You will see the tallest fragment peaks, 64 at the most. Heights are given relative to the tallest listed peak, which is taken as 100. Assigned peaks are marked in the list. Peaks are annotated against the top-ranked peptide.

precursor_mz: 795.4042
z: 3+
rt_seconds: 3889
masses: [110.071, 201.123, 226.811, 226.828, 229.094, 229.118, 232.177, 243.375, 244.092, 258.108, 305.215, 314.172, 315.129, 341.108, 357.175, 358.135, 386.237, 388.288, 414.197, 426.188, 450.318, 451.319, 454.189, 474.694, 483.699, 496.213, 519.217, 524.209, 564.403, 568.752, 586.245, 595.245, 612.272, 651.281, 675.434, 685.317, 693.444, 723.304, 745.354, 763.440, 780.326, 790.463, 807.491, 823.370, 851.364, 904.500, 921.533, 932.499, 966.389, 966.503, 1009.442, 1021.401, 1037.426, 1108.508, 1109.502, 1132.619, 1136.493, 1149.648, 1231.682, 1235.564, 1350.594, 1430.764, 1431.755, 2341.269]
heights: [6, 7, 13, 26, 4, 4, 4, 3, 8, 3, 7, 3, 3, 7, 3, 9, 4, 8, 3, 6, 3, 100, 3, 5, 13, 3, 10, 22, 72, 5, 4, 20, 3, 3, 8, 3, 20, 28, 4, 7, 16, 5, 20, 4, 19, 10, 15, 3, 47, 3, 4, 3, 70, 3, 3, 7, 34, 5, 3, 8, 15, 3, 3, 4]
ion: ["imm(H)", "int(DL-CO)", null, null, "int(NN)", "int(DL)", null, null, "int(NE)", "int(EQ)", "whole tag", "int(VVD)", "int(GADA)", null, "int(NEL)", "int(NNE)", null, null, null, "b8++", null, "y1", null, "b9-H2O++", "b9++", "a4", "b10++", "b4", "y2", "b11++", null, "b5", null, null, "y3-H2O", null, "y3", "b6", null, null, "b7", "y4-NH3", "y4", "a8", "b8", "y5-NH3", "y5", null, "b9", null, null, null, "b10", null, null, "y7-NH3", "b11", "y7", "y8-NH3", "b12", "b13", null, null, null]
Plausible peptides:
#1 [+42.0106]-SEQHAQGADAVVDLNNELK[+304.2071] (near certain)
Chemical formula: C94[13C]7H163N27[15N]2O37
Calculated monoisotopic mass: 2383.1940 Da
Matched intensity: 84%
Bond coverage: 15 of 18
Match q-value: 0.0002
Stretches of unproven order: S1-H4

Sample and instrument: Protease: trypsin. The experiment used Orbitrap Fusion Lumos as its mass spectrometer.